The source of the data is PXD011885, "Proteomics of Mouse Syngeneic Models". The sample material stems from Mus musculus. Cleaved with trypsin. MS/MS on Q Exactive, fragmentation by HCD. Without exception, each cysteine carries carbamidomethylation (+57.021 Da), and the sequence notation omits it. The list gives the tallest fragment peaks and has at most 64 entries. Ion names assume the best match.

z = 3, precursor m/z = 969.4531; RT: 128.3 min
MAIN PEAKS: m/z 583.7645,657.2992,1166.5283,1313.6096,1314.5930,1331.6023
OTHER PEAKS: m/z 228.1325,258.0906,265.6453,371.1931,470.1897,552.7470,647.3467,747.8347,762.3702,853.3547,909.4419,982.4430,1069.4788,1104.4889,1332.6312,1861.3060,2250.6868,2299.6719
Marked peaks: 228.1325 int. IN, 258.0906 int. PC, 371.1931 b4, 470.1897 int. PDQE, 583.7645 y10^2, 647.3467 y6, 657.2992 y11^2, 762.3702 y7, 909.4419 y8, 1069.4788 y9, 1104.4889 b10, 1166.5283 y10, 1313.6096 y11, 1314.5930 b12-NH3, 1331.6023 b12
Putative peptide: VGVDPDQETYINYVFPCFDSAQSVR
Match probability: 90%
Alternatives: none
Formula: C129H188N32O43S; Explained intensity: 85%; Bonds covered: 9 of 24; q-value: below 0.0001; Source protein: Leucine-rich PPR motif-containing protein, mitochondrial (Lrpprc, Q6PB66); Residues: 467-491; Taxon: Mus musculus; Residues the ladder does not order: V1-D4, P5-Y10, I11-N12, Y13-V14, S20-R25